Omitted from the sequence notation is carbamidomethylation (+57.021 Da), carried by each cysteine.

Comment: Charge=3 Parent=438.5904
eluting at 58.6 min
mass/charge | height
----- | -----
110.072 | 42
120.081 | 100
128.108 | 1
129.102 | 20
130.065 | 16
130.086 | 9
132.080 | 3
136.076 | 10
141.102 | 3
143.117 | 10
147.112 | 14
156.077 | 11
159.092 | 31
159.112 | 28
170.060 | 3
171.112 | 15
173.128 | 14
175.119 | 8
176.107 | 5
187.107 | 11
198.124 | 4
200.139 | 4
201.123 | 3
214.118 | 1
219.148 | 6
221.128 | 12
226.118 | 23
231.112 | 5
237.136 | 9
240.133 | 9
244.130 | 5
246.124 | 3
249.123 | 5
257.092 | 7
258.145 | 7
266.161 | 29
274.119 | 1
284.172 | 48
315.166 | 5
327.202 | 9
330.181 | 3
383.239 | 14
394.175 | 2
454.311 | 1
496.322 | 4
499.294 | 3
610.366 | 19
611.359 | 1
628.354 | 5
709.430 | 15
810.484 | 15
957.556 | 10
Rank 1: LGSVFTVNLVHK (very strong)
Monoisotopic mass: 1312.7503 Da
Matched intensity: 79%
Backbone bonds with an ion: 10 of 11
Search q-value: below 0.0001
Organism: Arabidopsis thaliana
Observed mass: 1312.749 Da
Fragment annotation: y_1 at 147.112, y_2 at 284.172, y_3 at 383.239, y_4 at 496.322, y_5 at 610.366, y_6 at 709.430, y_7 at 810.484, y_8 at 957.556, b_2 at 171.112, b_3 at 258.145, y_1-18 at 129.102, y_1-17 at 130.086, y_2-18 at 266.161, b_3-18 at 240.133, a_2 at 143.117, internal-SV-28 at 159.112, internal-TV-28 at 173.128, internal-SV at 187.107, internal-TV at 201.123, internal-VN at 214.118, internal-FT-28 at 221.128, internal-GSV-18 at 226.118, internal-FT-18 at 231.112, internal-VH at 237.136, internal-GSV at 244.130, internal-FT at 249.123, internal-TVN at 315.166, internal-VNL at 327.202, imm H at 110.072, imm F at 120.081

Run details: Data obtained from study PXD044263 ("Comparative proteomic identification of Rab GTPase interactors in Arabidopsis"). Source species: Arabidopsis thaliana. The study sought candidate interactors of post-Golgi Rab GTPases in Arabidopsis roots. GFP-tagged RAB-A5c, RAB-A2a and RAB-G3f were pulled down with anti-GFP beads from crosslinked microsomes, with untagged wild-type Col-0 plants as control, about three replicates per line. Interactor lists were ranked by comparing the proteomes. Sample details: strain: Col-0; material: roots; treatment: naphthyl acetic acid; dose: 5 µM; time: 3 days after treatment (17 days growth); medium: 0.3x Murashige and Skoog, 1% sucrose, liquid; extract: anti-GFP co-immunoprecipitation of crosslinked microsomes. Digestion: trypsin. The instrument used was Q Exactive.